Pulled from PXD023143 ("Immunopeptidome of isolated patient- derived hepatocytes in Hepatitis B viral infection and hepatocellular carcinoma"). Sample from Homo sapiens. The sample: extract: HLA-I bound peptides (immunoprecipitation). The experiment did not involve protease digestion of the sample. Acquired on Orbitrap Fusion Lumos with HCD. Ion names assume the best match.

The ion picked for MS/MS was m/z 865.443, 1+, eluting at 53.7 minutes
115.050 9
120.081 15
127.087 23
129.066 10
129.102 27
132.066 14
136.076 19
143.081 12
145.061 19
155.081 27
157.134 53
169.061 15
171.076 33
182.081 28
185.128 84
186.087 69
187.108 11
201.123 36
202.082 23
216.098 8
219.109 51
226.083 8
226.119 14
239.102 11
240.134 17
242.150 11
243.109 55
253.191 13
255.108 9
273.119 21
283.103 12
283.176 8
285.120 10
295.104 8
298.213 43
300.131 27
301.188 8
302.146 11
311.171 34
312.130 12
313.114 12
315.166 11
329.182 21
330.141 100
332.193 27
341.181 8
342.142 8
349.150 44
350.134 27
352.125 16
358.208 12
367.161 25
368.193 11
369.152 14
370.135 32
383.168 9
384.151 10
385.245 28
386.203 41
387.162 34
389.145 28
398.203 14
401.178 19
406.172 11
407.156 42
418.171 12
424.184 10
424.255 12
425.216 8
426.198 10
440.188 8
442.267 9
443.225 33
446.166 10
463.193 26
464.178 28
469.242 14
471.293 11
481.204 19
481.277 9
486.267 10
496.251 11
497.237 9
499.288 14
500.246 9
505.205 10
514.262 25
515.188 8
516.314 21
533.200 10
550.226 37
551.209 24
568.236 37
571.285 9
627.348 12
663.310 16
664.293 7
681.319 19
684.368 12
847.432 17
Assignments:
136.08: Y immonium
157.13: a2
182.08: y1
185.13: b2
202.08: int. SGG
239.10: y2
243.11: int. GGQ
298.21: b3
300.13: int. GGQG
315.17: int. ISGG
330.14: int. SGGQ
349.15: y3-H2O
367.16: y3
385.25: b4
406.17: y4-H2O
407.16: y4-NH3
424.18: y4
424.26: b5-H2O
442.27: b5
464.18: y5-NH3
471.29: a6
481.20: y5
481.28: b6-H2O
499.29: b6
550.23: y6-H2O
551.21: y6-NH3
568.24: y6
627.35: b7
663.31: y7-H2O
664.29: y7-NH3
681.32: y7
684.37: b8
847.43: p-H2O
Suggested sequence: AIISGGQGY
Confidence in the match: 99%
Chemical formula: C38H60N10O13; Theoretical neutral mass: 864.4341 Da; Matched intensity: 44%; Organism: Homo sapiens; Precursor neutral mass: 864.436 Da; Residues whose order the peaks leave open: A1-I2